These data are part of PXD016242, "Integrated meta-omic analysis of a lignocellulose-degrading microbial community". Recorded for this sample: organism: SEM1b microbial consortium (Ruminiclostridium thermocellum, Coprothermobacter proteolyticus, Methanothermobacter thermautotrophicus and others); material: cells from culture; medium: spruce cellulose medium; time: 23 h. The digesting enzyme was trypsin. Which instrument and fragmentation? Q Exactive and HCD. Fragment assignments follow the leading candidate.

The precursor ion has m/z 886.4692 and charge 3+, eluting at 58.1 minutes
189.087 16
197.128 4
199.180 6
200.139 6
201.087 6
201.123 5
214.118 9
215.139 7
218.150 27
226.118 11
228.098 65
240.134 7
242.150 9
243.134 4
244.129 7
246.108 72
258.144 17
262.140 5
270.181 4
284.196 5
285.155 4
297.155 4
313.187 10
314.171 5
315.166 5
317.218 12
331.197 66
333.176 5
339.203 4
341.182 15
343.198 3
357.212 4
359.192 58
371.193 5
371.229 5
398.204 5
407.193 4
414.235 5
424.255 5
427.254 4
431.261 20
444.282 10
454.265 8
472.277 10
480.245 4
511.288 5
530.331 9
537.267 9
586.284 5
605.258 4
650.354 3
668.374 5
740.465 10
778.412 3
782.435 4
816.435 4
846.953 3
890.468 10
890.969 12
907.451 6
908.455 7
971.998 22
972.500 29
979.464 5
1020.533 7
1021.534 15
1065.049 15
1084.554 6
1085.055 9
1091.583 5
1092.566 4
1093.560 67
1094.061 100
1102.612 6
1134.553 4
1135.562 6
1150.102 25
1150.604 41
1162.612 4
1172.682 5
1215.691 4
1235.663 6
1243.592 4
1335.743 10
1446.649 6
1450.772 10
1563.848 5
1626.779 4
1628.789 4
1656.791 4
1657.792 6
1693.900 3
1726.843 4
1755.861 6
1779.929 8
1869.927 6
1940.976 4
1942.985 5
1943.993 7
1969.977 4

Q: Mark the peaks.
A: 189.087 = b2, 200.139 = y2-18, 201.123 = y2-17, 214.118 = VN internal, 215.139 = EI-28 internal, 218.150 = y2, 226.118 = GSV-18 internal, 228.098 = b3-18, 240.134 = SGL-18 internal, 243.134 = EI internal, 244.129 = GSV internal, 246.108 = b3, 258.144 = SGL internal, 284.196 = GLI internal, 285.155 = NVA internal, 313.187 = VNV internal, 317.218 = y3, 331.197 = a4, 341.182 = b4-18, 357.212 = IGSV internal, 359.192 = b4, 371.229 = SGLI internal, 407.193 = GSVY internal, 414.235 = y4-17, 424.255 = PIVN internal, 431.261 = y4, 444.282 = a5, 454.265 = b5-18, 472.277 = b5, 511.288 = b6-18, 530.331 = y5, 668.374 = y11^2, 740.465 = y7, 782.435 = y13^2, 846.953 = y14^2, 890.468 = y15^2, 890.969 = y15^2 isotope, 971.998 = y16^2, 972.500 = y16^2 isotope, 1021.534 = y17^2, 1065.049 = y18^2, 1084.554 = y19-18^2, 1085.055 = y19-17^2, 1093.560 = y19^2, 1094.061 = y19^2 isotope, 1150.102 = y20^2, 1150.604 = y20^2 isotope, 1172.682 = y10, 1335.743 = y11, 1450.772 = y12, 1563.848 = y13, 1779.929 = y15, 1942.985 = y16, 1943.993 = y16 isotope

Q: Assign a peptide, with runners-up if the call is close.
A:
1. TSGLIGSVYSEIDYFREPIVNVAK, probability 99%

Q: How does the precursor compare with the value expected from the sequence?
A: The computed m/z is 886.4656; the error is therefore +4.1 ppm.

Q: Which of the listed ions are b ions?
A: b2, b3, b4 and b5.

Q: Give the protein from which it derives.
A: Methyl-coenzyme M reductase II subunit beta (mrtB, P21111, Methanothermobacter thermautotrophicus), residues 411 to 434.